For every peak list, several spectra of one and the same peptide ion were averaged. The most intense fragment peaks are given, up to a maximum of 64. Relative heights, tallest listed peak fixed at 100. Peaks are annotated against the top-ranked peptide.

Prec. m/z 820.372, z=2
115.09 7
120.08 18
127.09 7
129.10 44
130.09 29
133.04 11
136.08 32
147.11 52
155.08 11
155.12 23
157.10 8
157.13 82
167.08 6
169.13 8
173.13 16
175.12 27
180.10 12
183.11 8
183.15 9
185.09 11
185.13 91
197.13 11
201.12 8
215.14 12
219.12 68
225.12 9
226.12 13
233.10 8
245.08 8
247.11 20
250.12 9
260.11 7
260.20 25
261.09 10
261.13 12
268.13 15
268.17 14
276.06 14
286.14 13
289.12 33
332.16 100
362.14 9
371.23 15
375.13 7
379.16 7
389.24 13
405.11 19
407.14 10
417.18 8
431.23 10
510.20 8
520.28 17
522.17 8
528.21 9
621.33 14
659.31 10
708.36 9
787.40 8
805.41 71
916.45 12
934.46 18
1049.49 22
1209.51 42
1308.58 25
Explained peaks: 129.10 (y1-H2O), 130.09 (y1-NH3), 133.04 (imm C(cam)), 147.11 (y1), 157.10 (int. PS-CO), 157.13 (a2), 167.08 (int. PS-H2O), 185.09 (int. PS), 185.13 (b2), 219.12 (int. M[+15.9949]V-CO), 233.10 (int. TM), 245.08 (int. DE), 247.11 (int. M[+15.9949]V), 260.11 (int. VC[+57.0215]), 260.20 (y2), 261.09 (int. ME), 261.13 (int. IM[+15.9949]), 268.13 (int. PST-H2O), 268.17 (b3-CH4SO), 276.06 (int. C[+57.0215]D), 286.14 (int. PST), 332.16 (b3), 362.14 (int. TME), 371.23 (y3-H2O), 375.13 (int. VC[+57.0215]D), 389.24 (y3), 405.11 (int. C[+57.0215]DE), 407.14 (int. M[+15.9949]VC[+57.0215]), 417.18 (int. PSTM), 431.23 (b4), 520.28 (y4), 522.17 (int. M[+15.9949]VC[+57.0215]D), 621.33 (y5), 659.31 (int. PSTMEL), 708.36 (y6), 787.40 (y7-H2O), 805.41 (y7), 916.45 (y8-H2O), 934.46 (y8), 1049.49 (y9), 1209.51 (y10), 1308.58 (y11)
Peptide matches:
#1 AIM[+15.9949]VC[+57.0215]DEPSTMELK [0.99]
Chemical formula: C67H114N16O25S3
Calculated monoisotopic mass: 1638.7303 Da
Bonds covered: 12 of 13
Protein: Glucosamine-6-phosphate deaminase (nagB, P0A759)
Protein positions: 235-248
Protein's organism: Escherichia coli
Residues the ladder does not order: A1-I2

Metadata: Sample source (organism): Escherichia coli. Fragment ions were generated by HCD.